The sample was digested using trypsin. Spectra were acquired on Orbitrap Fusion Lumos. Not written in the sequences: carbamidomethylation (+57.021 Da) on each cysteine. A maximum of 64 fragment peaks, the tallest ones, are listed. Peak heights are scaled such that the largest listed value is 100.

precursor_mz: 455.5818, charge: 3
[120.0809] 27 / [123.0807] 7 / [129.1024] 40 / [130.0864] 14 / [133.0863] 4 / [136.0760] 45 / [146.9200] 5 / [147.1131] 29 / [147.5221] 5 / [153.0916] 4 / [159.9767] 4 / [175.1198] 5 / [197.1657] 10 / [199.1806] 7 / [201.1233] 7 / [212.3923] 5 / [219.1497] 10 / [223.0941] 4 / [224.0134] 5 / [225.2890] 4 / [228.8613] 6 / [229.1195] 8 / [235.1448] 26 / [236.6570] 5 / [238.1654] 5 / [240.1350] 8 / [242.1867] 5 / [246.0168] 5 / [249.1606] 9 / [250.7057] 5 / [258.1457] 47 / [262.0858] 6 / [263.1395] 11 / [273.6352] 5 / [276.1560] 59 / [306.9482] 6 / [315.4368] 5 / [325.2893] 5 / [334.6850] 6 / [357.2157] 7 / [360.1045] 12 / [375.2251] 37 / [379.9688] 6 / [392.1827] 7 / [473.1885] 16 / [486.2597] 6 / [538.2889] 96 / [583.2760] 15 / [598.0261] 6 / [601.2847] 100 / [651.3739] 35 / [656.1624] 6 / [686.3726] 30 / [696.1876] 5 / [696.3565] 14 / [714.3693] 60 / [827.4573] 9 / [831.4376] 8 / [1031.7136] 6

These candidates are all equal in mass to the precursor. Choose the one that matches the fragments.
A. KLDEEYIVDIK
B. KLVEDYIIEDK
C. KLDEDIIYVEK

C; KLDEDIIYVEK. In terms of matched b and y ions, the counts are 5 for A, 2 for B and 11 for C.

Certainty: confident
Peak labels: 129.10 y1-H2O+; 130.09 y1-NH3+; 136.08 imm Y; 147.11 y1+; 201.12 int LD-CO; 229.12 int LD; 235.14 int YV-CO; 242.19 b2+; 258.15 y2-H2O+; 263.14 int YV; 276.16 y2+; 357.22 b3+; 360.10 int DED; 375.23 y3+; 392.18 int YVE; 473.19 int LDED; 486.26 b4+; 538.29 y4+; 583.28 b5-H2O+; 601.28 b5+; 651.37 y5+; 686.37 a6+; 696.36 b6-H2O+; 714.37 b6+; 827.46 b7+